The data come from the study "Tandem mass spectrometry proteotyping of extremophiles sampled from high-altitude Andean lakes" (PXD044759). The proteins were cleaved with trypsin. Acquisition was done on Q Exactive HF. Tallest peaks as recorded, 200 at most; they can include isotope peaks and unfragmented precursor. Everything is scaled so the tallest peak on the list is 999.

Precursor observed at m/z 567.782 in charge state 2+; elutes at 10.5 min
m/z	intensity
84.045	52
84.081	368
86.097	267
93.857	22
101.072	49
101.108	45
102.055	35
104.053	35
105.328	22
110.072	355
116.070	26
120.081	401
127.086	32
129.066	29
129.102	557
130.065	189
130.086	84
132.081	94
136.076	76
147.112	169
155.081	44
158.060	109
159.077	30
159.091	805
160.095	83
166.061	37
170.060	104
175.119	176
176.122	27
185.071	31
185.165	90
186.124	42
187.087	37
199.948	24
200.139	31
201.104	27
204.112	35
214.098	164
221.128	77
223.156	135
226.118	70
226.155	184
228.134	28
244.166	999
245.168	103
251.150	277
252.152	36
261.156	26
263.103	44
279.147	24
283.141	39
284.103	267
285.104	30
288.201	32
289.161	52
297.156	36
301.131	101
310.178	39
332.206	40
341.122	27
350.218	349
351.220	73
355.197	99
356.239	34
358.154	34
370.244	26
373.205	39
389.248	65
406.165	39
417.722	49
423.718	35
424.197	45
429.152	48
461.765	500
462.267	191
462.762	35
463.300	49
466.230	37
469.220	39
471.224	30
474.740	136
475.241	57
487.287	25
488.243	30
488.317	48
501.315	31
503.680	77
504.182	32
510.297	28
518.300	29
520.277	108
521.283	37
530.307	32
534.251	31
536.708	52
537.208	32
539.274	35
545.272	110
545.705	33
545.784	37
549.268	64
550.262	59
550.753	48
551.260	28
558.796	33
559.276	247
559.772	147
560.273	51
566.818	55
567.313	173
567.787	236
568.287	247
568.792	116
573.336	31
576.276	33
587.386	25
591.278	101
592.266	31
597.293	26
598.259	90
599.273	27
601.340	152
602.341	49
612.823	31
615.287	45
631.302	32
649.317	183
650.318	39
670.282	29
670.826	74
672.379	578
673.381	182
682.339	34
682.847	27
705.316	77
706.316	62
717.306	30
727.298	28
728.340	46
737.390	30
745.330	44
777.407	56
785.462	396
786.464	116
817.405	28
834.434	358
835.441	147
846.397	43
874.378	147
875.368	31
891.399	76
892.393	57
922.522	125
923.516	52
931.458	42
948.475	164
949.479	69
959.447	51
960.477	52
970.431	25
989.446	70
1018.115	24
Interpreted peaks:
- y1 +K, 147.112
- y2 +P, 244.166
- y3 +E, 373.205
- y4 +F, 520.277
- y5 +E, 649.317
- y6 +K, 777.407
- y7 +G, 834.434
- y7 2+, 417.722
- y8 +N, 948.475
- y8 2+, 474.740
- b2 +WN, 301.131
- b3 +G, 358.154
- b5 +KE, 615.287
- b7 +FE, 891.399
- y1-H2O, 129.102
- y1-NH3, 130.086
- y2-H2O, 226.155
- y3-H2O, 355.197
- y5-H2O, 631.302
- y7-NH3, 817.405
- y8-NH3, 931.458
- y8-NH3 2+, 466.230
- b2-NH3, 284.103
- b3-NH3, 341.122
- b4-NH3, 469.220
- b5-NH3, 598.259
- b6-NH3, 745.330
- b7-NH3, 874.378
- b8-H2O, 970.431
- prec-NH3 2+, 559.276
- internal KEFE, 534.251
- E-H2O immonium, 84.045
- K-NH3 immonium, 84.081
- K immonium, 101.108
- E immonium, 102.055
- F immonium, 120.081
- W immonium, 159.091
- W immonium iso1, 160.095
- y2 iso1, 245.168
- b2-NH3 iso1, 285.104
- y8 2+ iso1, 475.241
- y4 iso1, 521.283
- prec-NH3 2+ iso1, 559.772
- prec-NH3 2+ iso2, 560.273
- y5 iso1, 650.318
- y7 iso1, 835.441
- y8 iso1, 949.479
Proposed peptides:
* WNGKEFEPK, 0.99
Calculated mass: 1133.5506 Da | Share of listed intensity explained: 43% | Backbone bonds with an ion: 8 of 8